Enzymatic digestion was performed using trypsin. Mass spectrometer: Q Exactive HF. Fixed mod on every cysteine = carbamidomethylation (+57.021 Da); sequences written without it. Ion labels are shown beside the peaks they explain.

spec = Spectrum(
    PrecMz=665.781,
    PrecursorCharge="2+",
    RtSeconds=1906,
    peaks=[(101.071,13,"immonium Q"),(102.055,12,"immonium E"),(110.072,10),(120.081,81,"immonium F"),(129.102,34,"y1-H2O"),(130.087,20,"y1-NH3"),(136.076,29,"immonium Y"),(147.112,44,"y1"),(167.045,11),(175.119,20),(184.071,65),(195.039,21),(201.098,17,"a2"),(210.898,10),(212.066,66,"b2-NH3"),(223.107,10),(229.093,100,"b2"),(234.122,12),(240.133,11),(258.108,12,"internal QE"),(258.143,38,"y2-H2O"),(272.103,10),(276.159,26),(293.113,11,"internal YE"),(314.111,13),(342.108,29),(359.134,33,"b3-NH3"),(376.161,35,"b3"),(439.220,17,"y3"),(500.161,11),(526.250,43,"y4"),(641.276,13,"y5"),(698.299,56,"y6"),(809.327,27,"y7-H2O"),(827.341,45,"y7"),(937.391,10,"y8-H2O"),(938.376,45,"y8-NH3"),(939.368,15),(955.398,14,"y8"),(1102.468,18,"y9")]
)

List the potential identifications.
  NNFQEGDSYEK [99%]

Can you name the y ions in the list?
y1, y3, y4, y5, y6, y7, y8 and y9.

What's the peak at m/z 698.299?
It is y6 at m/z 698.299: the last 6 residues (GDSYEK), charge 1+.